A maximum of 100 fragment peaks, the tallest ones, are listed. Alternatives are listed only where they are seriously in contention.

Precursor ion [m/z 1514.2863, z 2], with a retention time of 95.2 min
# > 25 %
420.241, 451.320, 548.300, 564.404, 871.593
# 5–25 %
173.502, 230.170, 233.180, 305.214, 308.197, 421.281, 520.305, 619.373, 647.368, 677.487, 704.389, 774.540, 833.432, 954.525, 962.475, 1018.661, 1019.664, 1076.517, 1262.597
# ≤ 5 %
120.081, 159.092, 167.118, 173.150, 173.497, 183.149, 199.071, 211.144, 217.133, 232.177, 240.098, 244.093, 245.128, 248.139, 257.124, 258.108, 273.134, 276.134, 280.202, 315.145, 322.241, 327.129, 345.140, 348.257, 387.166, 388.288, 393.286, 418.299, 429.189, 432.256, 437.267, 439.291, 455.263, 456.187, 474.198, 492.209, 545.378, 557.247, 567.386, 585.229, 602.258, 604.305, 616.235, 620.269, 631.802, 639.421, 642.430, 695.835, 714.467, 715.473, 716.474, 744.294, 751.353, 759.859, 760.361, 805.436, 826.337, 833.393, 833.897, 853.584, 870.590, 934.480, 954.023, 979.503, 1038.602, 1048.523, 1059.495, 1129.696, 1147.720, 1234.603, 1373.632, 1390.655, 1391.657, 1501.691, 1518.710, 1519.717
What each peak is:
y1+ 451.320
y2+ 564.404
y3+ 677.487
y4+ 774.540
y5+ 871.593
y6+ 1018.661
b1+ 420.241
b2+ 548.300
b3+ 647.368
b4+ 704.389
b5+ 833.432
b6+ 962.475
b7+ 1076.517
b8+ 1262.597
b9+ 1390.655
b10+ 1518.710
y7-NH3+ 1129.696
b7-NH3+ 1059.495
b9-NH3+ 1373.632
b10-NH3+ 1501.691
a2+ 520.305
a3+ 619.373
a5+ 805.436
a6+ 934.480
a7+ 1048.523
a8+ 1234.603
internal PL-CO 183.149
internal PL 211.144
internal FP-CO 217.133
internal EQ-H2O 240.098
internal EN 244.093
internal FP 245.128
internal QF-CO 248.139
internal QQ 257.124
internal EQ 258.108
internal QF 276.134
internal PPL 308.197
internal WQ 315.145
internal SEQ-H2O 327.129
internal SEQ 345.140
internal PPLL 421.281
internal NWQ 429.189
internal FPPL 455.263
internal QFSE 492.209
internal NWQQ 557.247
imm. F 120.081
imm. W 159.092
whole tag 305.214
y6+ isotope 1019.664
b9+ isotope 1391.657
b10+ isotope 1519.717
Candidate sequences:
- (+304.21)-DQVGEENWQQFSEQFPPLLK(+304.21), 99%
PTMs: a TMTpro tag on the N-terminus and a TMTpro tag on K20; Theoretical neutral mass: 3026.5635 Da; Explained intensity: 79%; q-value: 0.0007; Measured neutral mass: 3026.558 Da; Residues the ladder does not order: F11-Q14

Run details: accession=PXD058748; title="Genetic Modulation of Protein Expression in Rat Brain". Species of origin: Rattus norvegicus. The sample: material: whole brain. Proteins were subjected to digestion with trypsin. Spectra were acquired by HCD fragmentation; the instrument was Orbitrap Fusion.